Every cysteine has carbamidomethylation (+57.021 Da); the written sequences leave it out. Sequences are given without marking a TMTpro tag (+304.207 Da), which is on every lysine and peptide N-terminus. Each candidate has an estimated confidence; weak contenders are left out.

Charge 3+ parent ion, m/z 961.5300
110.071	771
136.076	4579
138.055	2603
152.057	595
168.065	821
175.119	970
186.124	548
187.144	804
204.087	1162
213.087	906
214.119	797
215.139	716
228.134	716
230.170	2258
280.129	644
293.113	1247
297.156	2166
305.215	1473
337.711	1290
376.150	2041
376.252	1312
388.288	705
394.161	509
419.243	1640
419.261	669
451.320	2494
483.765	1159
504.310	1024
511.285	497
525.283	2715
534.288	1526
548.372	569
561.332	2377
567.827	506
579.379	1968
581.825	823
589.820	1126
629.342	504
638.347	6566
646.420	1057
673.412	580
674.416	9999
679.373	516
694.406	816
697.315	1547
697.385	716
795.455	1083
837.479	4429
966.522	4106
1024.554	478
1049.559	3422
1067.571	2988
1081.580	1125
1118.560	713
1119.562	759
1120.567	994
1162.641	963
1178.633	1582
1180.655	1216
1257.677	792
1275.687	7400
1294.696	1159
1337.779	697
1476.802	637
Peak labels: 451.320 is y1 +K; 579.379 is y2 +Q; 694.406 is y3 +D; 795.455 is y4 +T; 1024.554 is y6 +TQ; 1081.580 is y7 +G; 1178.633 is y8 +P; 589.820 is y8(2+); 1275.687 is y9 +P; 638.347 is y9(2+); 376.252 is b1 +A; 504.310 is b2 +Q; 561.332 is b3 +G; 674.416 is b4 +L; 837.479 is b5 +Y; 966.522 is b6 +E; 1067.571 is b7 +T; 1180.655 is b8 +I; 1294.696 is b9 +N; 1257.677 is y9-18; 629.342 is y9-18(2+); 1049.559 is b7-18; 1162.641 is b8-18; 1476.802 is b11-18; 646.420 is a4; 186.124 is int. NV-28; 187.144 is int. TI-28; 214.119 is int. NV; 215.139 is int. TI; 228.134 is int. IN; 293.113 is int. YE; 376.150 is int. YET-18; 394.161 is int. YET; 136.076 is imm. Y; 305.215 is cleaved tag
Top hit: AQGLYETINVTIPPGTQTDQK
Assignment confidence: 0.99
Modified residues: only the fixed ones
Matched intensity: 70%
Cleavages seen: 17 of 20
Order not fixed by the main ion series: V10-I12, T16-Q17

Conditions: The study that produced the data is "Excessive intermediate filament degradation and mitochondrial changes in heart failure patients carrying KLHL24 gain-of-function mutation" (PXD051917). This sample is of Homo sapiens origin. Enzyme used for proteolysis: trypsin. Spectra were acquired by HCD fragmentation; the instrument was Orbitrap Exploris 480.